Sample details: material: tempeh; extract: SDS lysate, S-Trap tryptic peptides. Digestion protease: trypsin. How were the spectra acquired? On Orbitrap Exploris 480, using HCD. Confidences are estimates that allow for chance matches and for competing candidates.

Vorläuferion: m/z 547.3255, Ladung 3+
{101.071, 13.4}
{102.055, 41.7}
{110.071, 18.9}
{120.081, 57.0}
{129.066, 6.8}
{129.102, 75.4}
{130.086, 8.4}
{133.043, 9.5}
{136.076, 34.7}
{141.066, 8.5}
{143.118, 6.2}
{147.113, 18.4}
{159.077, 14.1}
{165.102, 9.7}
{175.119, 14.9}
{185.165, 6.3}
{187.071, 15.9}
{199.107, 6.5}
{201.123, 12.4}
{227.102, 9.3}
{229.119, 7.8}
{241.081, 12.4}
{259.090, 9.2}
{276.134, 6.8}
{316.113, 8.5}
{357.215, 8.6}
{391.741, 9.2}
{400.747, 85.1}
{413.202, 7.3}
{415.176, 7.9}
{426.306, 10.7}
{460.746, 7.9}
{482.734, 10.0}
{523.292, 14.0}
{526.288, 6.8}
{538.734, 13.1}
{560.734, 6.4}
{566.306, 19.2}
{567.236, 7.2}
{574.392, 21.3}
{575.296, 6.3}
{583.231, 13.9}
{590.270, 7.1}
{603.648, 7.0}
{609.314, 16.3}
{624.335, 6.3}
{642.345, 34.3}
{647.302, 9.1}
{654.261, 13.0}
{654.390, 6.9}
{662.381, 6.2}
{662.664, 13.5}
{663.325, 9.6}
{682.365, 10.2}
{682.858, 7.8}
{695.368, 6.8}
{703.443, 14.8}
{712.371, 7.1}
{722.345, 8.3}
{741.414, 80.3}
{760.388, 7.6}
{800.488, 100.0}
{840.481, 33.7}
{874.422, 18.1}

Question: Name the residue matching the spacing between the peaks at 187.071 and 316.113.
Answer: The residue matching the gap of 129.042 is glutamate (E), residue mass 129.043.

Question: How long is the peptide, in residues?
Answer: Length: 15 residues.

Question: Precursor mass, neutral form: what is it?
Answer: It is 1638.955 Da, since (m/z − 1.00728) × 3 gives that value.

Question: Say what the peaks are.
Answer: 147.113 [y1+ +K] | 574.392 [y5+] | 800.488 [y7+ +PE] | 400.747 [y7++] | 187.071 [b2+ +GE] | 316.113 [b3+ +E] | 642.345 [b6+ +VKV] | 741.414 [b7+ +V] | 840.481 [b8+ +V] | 129.102 [y1-H2O+] | 130.086 [y1-NH3+] | 391.741 [y7-H2O++] | 624.335 [b6-H2O+] | 159.077 [a2+] | 199.107 [internal-PE-CO] | 201.123 [internal-EV-CO] | 227.102 [internal-PE] | 229.119 [internal-EV] | 241.081 [internal-EE-H2O] | 259.090 [internal-EE] | 357.215 [internal-EVK] | 413.202 [internal-VPES] | 426.306 [internal-VKVV] | 526.288 [internal-PESVL] | 102.055 [imm E]

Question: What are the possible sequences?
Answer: GEEVKVVVPESVLKK - 99%